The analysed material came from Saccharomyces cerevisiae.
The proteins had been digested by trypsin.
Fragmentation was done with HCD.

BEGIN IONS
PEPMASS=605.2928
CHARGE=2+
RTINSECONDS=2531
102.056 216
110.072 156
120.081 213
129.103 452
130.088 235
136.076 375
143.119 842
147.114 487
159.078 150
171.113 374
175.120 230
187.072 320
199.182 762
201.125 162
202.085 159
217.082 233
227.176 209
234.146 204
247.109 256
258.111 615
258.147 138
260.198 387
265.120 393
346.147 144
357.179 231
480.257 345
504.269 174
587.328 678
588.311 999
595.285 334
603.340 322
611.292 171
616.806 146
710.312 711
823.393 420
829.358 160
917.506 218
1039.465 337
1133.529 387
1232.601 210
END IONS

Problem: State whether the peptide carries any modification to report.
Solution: Yes, the peptide has deamidation on N6.

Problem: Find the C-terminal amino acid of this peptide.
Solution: It is arginine (R).

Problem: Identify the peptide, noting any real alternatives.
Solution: GLSELN[Deamidated]DAFSR
Confidence: very strong, 99%
Close rivals: none

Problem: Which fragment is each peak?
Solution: [(102.06, "imm(E)"), (120.08, "imm(F)"), (143.12, "a2"), (171.11, "b2"), (175.12, "y1"), (258.15, "b3"), (480.26, "y4"), (595.29, "y5"), (710.31, "y6"), (823.39, "y7"), (1039.47, "y9")]

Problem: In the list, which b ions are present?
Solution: b2 and b3.

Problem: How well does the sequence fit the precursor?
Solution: The expected m/z is 605.2909, making the error +3.1 ppm.

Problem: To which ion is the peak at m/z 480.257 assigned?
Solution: The signal at m/z 480.257 is annotated y4: the last 4 residues (AFSR), charge 1+.